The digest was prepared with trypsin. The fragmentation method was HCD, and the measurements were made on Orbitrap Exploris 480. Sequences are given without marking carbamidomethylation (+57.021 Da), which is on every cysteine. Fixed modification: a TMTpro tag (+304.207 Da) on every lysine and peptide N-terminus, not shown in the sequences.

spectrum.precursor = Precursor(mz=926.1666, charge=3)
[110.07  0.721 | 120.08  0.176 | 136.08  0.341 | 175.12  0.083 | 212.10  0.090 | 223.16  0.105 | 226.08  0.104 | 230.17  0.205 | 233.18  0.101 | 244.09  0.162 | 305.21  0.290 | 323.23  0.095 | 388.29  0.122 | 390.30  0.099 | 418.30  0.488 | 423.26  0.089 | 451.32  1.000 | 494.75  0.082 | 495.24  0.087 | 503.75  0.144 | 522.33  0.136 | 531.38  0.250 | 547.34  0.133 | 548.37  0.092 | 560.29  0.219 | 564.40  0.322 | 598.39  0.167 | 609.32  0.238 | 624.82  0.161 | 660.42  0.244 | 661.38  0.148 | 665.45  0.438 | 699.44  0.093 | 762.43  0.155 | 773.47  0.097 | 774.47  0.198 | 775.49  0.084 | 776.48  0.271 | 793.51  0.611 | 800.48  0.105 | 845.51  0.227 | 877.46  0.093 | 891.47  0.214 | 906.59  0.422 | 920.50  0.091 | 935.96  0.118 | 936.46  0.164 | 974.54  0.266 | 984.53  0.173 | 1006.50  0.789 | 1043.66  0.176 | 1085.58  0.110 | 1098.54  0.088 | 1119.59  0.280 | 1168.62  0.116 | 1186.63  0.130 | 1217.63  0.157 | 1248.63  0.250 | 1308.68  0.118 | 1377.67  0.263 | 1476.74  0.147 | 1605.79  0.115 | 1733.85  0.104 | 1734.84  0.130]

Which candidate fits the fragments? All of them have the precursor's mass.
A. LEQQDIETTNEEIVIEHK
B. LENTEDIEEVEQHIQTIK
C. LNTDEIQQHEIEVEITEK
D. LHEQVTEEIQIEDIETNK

LENTEDIEEVEQHIQTIK, candidate B. Matched ions (b and y): 6 for A, 20 for B, 3 for C and 3 for D.

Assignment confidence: 0.99
Assigned peaks: {"H immonium": 110.07, "internal-EN-H2O": 226.08, "internal-EN": 244.09, "tag ion": 305.21, "a1": 390.30, "b1": 418.30, "y1": 451.32, "y6^2": 522.33, "b2": 547.34, "y2": 564.40, "b3": 661.38, "y3": 665.45, "b4": 762.43, "y4-H2O": 775.49, "y4-NH3": 776.48, "y4": 793.51, "b5": 891.47, "y5": 906.59, "precursor-NH3^3": 920.50, "b13^2": 935.96, "b13^2 13C": 936.46, "b6": 1006.50, "y6": 1043.66, "b16-NH3^2": 1098.54, "b7": 1119.59, "b8": 1248.63, "b9": 1377.67, "b10": 1476.74, "b11": 1605.79, "b12": 1733.85, "b12 13C": 1734.84}